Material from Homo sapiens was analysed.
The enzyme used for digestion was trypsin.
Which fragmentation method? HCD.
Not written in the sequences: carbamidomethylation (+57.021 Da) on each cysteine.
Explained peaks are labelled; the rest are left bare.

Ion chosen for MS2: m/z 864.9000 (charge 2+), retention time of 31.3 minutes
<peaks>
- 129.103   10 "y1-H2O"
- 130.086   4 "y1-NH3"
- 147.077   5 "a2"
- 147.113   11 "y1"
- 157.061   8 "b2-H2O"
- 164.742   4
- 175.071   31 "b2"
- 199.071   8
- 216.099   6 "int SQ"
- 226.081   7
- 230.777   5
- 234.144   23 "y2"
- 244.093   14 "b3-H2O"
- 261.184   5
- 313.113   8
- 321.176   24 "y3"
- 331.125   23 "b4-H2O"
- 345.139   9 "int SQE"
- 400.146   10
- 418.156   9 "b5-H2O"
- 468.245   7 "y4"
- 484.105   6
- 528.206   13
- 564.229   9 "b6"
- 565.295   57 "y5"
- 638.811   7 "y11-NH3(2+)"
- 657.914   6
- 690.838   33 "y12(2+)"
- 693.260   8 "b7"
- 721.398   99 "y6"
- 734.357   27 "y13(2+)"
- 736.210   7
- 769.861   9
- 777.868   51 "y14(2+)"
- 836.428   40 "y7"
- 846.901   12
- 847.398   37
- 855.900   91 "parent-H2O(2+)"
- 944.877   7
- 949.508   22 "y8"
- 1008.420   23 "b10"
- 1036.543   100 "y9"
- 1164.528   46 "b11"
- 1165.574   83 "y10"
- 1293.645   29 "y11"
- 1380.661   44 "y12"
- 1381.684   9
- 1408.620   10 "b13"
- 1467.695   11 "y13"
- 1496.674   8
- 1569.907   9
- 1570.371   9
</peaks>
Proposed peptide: SSSSSQESLN[Deamidated]RPFSSK
Match probability: 0.90
Competing matches: -
Formula: C70H113N21O30 | Monoisotopic mass: 1727.7962 Da | Share of listed intensity explained: 84% | Protein: CLIP-associating protein 2 (CLASP2, O75122) | Protein positions: 323-338 | Organism: Homo sapiens | Neutral mass: 1727.785 Da